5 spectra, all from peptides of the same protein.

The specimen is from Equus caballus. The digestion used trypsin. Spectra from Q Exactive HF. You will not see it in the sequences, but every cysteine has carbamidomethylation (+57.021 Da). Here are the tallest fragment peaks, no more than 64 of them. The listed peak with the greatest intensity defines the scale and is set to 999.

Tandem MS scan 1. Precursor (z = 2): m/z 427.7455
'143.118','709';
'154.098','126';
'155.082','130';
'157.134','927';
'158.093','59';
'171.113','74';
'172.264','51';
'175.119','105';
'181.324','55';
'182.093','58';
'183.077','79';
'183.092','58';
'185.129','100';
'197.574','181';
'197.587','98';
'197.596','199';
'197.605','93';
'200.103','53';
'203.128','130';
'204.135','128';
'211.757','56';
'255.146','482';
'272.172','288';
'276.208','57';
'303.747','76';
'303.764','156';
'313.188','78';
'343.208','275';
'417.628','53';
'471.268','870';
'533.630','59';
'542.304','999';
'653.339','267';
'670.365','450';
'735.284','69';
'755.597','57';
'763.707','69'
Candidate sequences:
* ALQAGAAPR | 99%
Ion assignments: 157.134 a2; 158.093 y1-NH3; 175.119 y1; 185.129 b2; 200.103 internal QA; 255.146 y2-NH3; 272.172 y2; 313.188 b3; 343.208 y3; 471.268 y5; 542.304 y6; 653.339 y7-NH3; 670.365 y7

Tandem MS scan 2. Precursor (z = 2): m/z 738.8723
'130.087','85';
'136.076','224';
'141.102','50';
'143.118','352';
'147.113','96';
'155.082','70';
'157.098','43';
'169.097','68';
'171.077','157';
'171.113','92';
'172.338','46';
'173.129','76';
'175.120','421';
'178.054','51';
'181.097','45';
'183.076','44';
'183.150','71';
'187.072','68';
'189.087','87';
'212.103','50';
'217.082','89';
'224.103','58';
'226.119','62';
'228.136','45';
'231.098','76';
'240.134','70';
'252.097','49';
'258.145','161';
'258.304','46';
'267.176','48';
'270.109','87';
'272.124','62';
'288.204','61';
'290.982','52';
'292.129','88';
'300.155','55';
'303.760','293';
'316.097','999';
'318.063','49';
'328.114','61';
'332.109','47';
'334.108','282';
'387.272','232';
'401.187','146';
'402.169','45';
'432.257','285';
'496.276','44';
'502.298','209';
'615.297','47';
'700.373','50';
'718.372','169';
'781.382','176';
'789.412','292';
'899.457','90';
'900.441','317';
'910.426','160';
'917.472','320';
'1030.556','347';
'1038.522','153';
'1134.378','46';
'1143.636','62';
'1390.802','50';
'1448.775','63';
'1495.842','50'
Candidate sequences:
* EGM[Oxidation]LLQATDDVLR | 99%
Ion assignments: 175.120 y1; 187.072 b2; 189.087 internal TD-CO; 217.082 internal TD; 270.109 b3-CH4SO; 288.204 y2; 316.097 b3-H2O; 332.109 internal TDD; 334.108 b3; 387.272 y3; 496.276 b5-CH4SO; 502.298 y4; 718.372 y6; 789.412 y7; 899.457 y8-H2O; 900.441 y8-NH3; 917.472 y8; 1030.556 y9; 1143.636 y10
Further peaks fit a co-eluting peptide: GLSEDTTEETLKESFDGSIR (3+, m/z 738.69): 171.113 b2; 258.145 b3; 432.257 y4; 781.382 y7; 910.426 y8; 1038.522 y9

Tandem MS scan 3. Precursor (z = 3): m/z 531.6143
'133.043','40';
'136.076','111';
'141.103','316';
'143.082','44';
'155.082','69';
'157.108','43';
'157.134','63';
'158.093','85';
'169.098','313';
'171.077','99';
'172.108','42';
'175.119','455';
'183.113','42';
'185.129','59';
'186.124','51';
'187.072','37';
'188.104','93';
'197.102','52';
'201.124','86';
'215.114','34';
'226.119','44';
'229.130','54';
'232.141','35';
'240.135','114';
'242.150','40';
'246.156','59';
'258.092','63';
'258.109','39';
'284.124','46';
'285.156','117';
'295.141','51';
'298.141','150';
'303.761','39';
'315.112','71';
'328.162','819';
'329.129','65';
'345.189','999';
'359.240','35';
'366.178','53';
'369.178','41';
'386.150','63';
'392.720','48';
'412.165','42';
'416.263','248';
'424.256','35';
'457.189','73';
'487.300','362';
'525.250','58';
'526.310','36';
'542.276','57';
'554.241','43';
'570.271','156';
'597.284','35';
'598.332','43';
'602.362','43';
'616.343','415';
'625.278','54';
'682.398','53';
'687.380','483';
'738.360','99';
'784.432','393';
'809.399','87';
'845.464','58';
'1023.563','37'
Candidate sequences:
* LAGPCAPAAPAEAGLAR | 99%
Ion assignments: 133.043 immonium C(cam); 157.108 y1-H2O; 157.134 a2; 158.093 y1-NH3; 175.119 y1; 185.129 b2; 226.119 internal AGP; 229.130 y2-NH3; 240.135 internal APA; 242.150 b3; 246.156 y2; 258.109 internal EAG; 298.141 internal PAE; 315.112 internal GPC; 329.129 internal PCA; 359.240 y3; 369.178 internal APAE; 386.150 internal AGPC; 392.720 y8++; 416.263 y4; 487.300 y5; 542.276 a6; 570.271 b6; 598.332 y6-H2O; 616.343 y6; 687.380 y7; 738.360 b8; 784.432 y8; 809.399 b9; 1023.563 y11

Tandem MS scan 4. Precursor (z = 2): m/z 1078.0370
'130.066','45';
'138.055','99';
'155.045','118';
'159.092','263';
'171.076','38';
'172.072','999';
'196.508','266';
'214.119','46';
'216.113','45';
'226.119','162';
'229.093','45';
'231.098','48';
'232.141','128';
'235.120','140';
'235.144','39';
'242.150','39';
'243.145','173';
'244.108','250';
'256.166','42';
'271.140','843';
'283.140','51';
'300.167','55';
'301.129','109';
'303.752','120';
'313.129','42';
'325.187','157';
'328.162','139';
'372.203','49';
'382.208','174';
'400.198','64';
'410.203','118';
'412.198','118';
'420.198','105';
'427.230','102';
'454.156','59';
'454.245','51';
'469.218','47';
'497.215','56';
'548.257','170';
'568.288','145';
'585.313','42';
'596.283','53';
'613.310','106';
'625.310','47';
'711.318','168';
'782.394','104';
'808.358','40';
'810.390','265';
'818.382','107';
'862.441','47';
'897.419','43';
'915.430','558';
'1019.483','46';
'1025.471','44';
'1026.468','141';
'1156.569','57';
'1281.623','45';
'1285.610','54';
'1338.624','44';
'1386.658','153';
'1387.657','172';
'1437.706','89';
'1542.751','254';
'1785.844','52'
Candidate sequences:
* GNVVGWGVTEIQPHGGAQYVS | 99%
Ion assignments: 155.045 b2-NH3; 159.092 immonium W; 172.072 b2; 214.119 internal NV; 216.113 internal GW-CO; 226.119 internal QP; 231.098 internal TE; 235.120 internal PH; 242.150 internal IQ; 243.145 a3; 244.108 internal GW; 256.166 internal VVG; 271.140 b3; 301.129 internal GWG; 400.198 internal VGWG; 410.203 b5-NH3; 420.198 internal QPHG; 427.230 b5; 548.257 internal PHGGAQ; 585.313 a6; 596.283 b6-NH3; 613.310 b6; 818.382 y8; 897.419 y9-H2O; 915.430 y9; 1025.471 y10-H2O; 1026.468 y10-NH3; 1156.569 y11; 1285.610 y12; 1386.658 y13; 1387.657 y13 13C; 1542.751 y15; 1785.844 y17

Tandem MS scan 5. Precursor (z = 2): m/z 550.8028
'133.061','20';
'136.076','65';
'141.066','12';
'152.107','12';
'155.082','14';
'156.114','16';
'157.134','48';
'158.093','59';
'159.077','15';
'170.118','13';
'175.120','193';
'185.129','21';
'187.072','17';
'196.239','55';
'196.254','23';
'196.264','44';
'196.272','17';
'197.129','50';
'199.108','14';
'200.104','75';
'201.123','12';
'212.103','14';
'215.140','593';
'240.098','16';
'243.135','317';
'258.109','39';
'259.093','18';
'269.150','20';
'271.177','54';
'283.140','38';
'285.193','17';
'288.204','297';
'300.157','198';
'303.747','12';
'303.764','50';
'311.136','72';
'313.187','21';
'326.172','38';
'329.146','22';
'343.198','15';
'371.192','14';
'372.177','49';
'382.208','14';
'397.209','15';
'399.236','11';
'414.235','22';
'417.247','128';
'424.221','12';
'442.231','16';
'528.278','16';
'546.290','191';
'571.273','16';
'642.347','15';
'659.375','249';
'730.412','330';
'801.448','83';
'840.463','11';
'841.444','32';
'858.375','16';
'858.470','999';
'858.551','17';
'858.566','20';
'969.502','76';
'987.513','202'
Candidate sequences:
* LEGAALEELR | 99%
Ion assignments: 157.134 internal AL-CO; 158.093 y1-NH3; 159.077 internal EG-CO; 175.120 y1; 185.129 internal AL; 187.072 internal EG; 200.104 internal GAA; 215.140 a2; 240.098 internal EGA-H2O; 243.135 b2; 258.109 internal EGA; 259.093 internal EE; 271.177 y2-NH3; 288.204 y2; 300.157 b3; 313.187 internal GAAL; 329.146 internal EGAA; 343.198 a4; 371.192 b4; 372.177 internal LEE; 399.236 y3-H2O; 414.235 a5; 417.247 y3; 424.221 b5-H2O; 442.231 b5; 528.278 y4-H2O; 546.290 y4; 642.347 y5-NH3; 659.375 y5; 730.412 y6; 801.448 y7; 840.463 y8-H2O; 841.444 y8-NH3; 858.470 y8; 969.502 y9-H2O; 987.513 y9

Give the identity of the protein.
Pentraxin-related protein PTX3 (PTX3, A0A3Q2LN10).

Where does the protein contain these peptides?
EGMLLQATDDVLR (70-82), LAGPCAPAAPAEAGLAR (99-115), LEGAALEELR (134-143), ALQAGAAPR (151-159), GNVVGWGVTEIQPHGGAQYVS (371-391).

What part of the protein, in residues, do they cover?
Sequence coverage: 70/391 residues, 18%.